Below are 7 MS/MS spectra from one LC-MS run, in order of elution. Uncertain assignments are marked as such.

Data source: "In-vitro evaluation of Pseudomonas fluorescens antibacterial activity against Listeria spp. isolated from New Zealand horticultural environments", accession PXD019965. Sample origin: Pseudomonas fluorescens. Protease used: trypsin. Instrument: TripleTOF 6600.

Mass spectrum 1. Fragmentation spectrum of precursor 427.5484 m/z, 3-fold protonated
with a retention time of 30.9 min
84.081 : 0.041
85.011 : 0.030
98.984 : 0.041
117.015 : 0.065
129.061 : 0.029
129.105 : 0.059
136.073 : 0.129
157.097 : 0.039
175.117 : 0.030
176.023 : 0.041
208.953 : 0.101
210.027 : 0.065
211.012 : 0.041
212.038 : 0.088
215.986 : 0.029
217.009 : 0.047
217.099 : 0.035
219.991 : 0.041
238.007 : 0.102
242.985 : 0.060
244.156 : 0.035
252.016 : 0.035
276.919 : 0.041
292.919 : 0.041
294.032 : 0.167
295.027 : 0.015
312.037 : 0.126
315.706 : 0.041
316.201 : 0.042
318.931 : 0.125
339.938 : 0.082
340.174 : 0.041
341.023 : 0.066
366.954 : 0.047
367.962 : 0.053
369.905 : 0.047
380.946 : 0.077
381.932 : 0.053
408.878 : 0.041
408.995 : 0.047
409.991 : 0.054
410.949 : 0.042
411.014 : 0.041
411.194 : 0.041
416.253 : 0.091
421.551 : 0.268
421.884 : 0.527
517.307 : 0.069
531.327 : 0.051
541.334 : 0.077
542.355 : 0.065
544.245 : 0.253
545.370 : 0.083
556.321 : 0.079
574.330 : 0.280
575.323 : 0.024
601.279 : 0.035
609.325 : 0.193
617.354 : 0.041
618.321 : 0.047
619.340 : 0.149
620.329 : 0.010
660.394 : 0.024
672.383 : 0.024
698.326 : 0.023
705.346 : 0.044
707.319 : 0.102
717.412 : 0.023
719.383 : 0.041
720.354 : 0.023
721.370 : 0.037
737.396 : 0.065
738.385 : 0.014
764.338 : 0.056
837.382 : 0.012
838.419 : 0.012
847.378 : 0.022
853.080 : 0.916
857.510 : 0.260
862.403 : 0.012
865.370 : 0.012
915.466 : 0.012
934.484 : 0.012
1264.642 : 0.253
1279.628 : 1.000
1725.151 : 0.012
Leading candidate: GRQSDYGTQLR
Certainty: 99%
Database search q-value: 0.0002 | Observed mass: 1279.623 Da
Annotated peaks:
m/z 175.117: y1
m/z 421.551: precursor-H2O 3+
m/z 517.307: y4
m/z 544.245: b5
m/z 556.321: y5-H2O
m/z 574.330: y5
m/z 707.319: b6
m/z 719.383: y6-H2O
m/z 720.354: y6-NH3
m/z 737.396: y6
m/z 764.338: b7
m/z 837.382: a8
m/z 847.378: b8-H2O
m/z 865.370: b8

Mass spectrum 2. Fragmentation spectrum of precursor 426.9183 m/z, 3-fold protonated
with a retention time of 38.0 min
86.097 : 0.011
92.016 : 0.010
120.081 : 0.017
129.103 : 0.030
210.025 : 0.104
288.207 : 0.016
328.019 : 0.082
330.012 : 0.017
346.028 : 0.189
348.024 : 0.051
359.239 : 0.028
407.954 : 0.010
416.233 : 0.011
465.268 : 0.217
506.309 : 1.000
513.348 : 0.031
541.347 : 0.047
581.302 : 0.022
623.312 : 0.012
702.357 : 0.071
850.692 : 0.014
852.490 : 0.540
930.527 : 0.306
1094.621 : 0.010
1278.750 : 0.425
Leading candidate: IAHETPEKILK
Certainty: 60%
Observed mass: 1277.733 Da
Annotated peaks:
m/z 86.097: immonium L/I
m/z 129.103: y1-H2O
m/z 1094.621: y9
m/z 1278.750: precursor

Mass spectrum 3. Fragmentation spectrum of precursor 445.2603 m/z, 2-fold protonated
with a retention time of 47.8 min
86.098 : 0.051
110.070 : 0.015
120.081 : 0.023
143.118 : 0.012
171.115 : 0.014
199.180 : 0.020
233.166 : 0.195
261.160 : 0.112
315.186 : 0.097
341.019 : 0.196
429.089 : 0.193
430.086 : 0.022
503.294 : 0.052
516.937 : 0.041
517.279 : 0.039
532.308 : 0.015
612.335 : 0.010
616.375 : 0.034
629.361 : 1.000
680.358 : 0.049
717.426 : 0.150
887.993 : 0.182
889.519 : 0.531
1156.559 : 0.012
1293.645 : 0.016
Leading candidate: FIPGTLNK
Certainty: 90%
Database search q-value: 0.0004 | Observed mass: 888.506 Da
Annotated peaks:
m/z 86.098: immonium L/I
m/z 120.081: immonium F
m/z 233.166: a2
m/z 261.160: b2
m/z 315.186: y6 2+
m/z 532.308: y5
m/z 612.335: y6-NH3
m/z 629.361: b6
m/z 889.519: precursor

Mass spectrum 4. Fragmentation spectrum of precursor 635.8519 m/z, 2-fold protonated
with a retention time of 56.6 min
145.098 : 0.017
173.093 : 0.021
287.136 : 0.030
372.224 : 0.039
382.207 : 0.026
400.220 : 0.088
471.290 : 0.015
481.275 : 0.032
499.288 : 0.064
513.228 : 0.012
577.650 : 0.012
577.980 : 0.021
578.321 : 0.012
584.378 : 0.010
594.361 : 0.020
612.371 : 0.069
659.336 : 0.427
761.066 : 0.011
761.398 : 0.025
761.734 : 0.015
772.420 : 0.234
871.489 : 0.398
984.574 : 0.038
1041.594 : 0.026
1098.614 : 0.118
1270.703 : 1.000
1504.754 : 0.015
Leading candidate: TAGGIVLPGSAAEK
Certainty: 90%
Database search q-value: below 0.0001 | Observed mass: 1269.689 Da
Annotated peaks:
m/z 145.098: a2
m/z 173.093: b2
m/z 287.136: b4
m/z 372.224: a5
m/z 382.207: b5-H2O
m/z 400.220: b5
m/z 471.290: a6
m/z 481.275: b6-H2O
m/z 499.288: b6
m/z 513.228: internal PGSAAE
m/z 584.378: a7
m/z 594.361: b7-H2O
m/z 612.371: b7
m/z 659.336: y7
m/z 772.420: y8
m/z 871.489: y9
m/z 984.574: y10
m/z 1041.594: y11
m/z 1098.614: y12
m/z 1270.703: precursor

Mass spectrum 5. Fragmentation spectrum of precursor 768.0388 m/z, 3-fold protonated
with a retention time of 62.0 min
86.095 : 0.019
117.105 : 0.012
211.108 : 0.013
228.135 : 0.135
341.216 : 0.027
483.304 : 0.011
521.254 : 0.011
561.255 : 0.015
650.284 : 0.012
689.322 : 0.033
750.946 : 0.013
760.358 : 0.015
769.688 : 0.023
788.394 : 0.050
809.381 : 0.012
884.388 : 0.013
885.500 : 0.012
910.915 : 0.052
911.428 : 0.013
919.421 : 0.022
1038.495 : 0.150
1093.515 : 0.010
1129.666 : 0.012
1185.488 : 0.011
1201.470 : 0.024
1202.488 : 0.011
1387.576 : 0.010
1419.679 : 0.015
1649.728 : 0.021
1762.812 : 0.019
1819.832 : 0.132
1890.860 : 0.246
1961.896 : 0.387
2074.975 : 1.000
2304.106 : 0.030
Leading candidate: VQLAAGIDDERQLNEESMQR
Certainty: 90%
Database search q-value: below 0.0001 | Observed mass: 2301.095 Da
Annotated peaks:
m/z 86.095: immonium L/I
m/z 211.108: b2-NH3
m/z 228.135: b2
m/z 341.216: b3
m/z 521.254: y4
m/z 650.284: y5
m/z 1093.515: y19-NH3 2+
m/z 1419.679: y11
m/z 1649.728: y13
m/z 1762.812: y14
m/z 1819.832: y15
m/z 1890.860: y16
m/z 1961.896: y17
m/z 2074.975: y18

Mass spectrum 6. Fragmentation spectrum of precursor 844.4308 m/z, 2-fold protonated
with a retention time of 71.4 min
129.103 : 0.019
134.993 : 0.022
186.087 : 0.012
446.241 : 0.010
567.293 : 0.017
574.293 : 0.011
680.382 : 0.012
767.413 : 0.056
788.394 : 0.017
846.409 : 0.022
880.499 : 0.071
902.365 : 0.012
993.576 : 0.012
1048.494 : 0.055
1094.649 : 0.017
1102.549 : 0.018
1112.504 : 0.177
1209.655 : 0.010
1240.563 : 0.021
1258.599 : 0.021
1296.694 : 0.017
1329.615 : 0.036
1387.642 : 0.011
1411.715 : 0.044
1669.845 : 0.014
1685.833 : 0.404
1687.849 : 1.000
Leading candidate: IYDSDTILSLGHTPR
Certainty: 90%
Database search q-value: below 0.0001 | Observed mass: 1686.847 Da
Annotated peaks:
m/z 567.293: y5
m/z 680.382: y6
m/z 767.413: y7
m/z 880.499: y8
m/z 993.576: y9
m/z 1209.655: y11
m/z 1296.694: y12
m/z 1411.715: y13

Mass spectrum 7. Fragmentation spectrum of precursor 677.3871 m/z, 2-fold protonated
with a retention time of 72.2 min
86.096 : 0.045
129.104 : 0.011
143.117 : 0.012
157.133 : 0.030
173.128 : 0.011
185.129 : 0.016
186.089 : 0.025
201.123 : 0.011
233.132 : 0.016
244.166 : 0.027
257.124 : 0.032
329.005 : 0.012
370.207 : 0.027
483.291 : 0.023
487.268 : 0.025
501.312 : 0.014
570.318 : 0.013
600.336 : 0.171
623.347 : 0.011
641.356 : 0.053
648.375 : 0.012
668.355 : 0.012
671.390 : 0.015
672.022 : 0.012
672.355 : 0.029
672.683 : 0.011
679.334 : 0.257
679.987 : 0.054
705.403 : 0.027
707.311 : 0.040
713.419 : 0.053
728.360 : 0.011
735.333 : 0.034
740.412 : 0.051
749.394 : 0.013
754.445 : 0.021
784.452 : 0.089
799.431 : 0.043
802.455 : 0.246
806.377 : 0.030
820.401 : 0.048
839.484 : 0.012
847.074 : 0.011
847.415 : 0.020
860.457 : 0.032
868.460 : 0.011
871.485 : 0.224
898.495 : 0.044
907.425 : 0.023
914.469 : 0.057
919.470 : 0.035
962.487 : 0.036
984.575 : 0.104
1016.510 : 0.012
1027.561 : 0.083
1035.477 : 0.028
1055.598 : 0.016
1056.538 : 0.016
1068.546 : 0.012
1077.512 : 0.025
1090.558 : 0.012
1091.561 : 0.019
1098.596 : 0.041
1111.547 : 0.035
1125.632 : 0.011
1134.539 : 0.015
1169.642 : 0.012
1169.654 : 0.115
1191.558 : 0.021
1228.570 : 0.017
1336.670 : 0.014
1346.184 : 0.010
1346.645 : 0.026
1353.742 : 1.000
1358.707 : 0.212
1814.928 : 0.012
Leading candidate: AIGGALSALPADAVK
Certainty: 99%
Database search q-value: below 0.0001 | Observed mass: 1352.760 Da
Annotated peaks:
m/z 86.096: immonium L/I
m/z 129.104: y1-H2O
m/z 157.133: a2
m/z 185.129: b2
m/z 186.089: internal GGA
m/z 370.207: b5
m/z 483.291: b6
m/z 570.318: b7
m/z 600.336: y6
m/z 623.347: b8-H2O
m/z 641.356: b8
m/z 713.419: y7
m/z 754.445: b9
m/z 784.452: y8
m/z 871.485: y9
m/z 984.575: y10
m/z 1055.598: y11
m/z 1169.654: y13